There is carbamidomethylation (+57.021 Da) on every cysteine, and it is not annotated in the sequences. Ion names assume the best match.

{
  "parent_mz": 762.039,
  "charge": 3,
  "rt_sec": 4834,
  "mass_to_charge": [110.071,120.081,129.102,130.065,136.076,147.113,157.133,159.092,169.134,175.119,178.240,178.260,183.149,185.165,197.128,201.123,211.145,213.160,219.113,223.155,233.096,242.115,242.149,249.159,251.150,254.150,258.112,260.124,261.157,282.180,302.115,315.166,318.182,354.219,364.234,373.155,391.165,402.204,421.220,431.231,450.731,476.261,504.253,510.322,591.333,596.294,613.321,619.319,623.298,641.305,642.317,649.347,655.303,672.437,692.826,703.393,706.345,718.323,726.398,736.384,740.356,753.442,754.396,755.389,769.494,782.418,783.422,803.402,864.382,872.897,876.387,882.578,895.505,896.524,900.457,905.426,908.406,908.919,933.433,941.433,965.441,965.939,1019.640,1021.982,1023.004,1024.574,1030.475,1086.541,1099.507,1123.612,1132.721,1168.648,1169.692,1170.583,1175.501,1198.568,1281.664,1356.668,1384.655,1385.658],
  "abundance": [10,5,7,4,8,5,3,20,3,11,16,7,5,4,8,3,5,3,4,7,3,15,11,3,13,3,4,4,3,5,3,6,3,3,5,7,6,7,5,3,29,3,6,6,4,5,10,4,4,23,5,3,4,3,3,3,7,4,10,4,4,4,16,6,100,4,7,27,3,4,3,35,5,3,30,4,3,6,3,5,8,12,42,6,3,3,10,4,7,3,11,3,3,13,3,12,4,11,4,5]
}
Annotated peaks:
ion	m/z
immonium Y	136.076
immonium W	159.092
y1	175.119
internal STA-H2O	242.115
b3	242.149
internal STA	260.124
y8++	402.204
y4	431.231
y9++	450.731
y6	619.319
y7	706.345
y8	803.402
y16-NH3++	864.382
y16++	872.897
y9	900.457
y17++	908.406
b9	941.433
y18++	965.441
y18++ iso1	965.939
y19++	1021.982
y10	1086.541
b11	1099.507
a12	1170.583
b12	1198.568
b13	1384.655
b13 iso1	1385.658
Best match: AAVLNAYTDTGVWPPSSTAQGR, carrying a sodium ion in place of a proton (+21.982 Da) at an undetermined site (fairly confident, 90%)
Measured neutral mass: 2283.095 Da

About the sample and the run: Derived from Moorella thermoacetica ATCC 39073. Proteins extracted with 1% SDS and 8 M urea, sonicated, trypsin digested, C18 spin column cleanup; EASY-nano-LC 1200 coupled to Orbitrap Fusion Lumos, DDA, label-free. Conditions of this sample: strain: ATCC 39073. Digest: trypsin. Instrument = Orbitrap Fusion Lumos; fragmentation = HCD.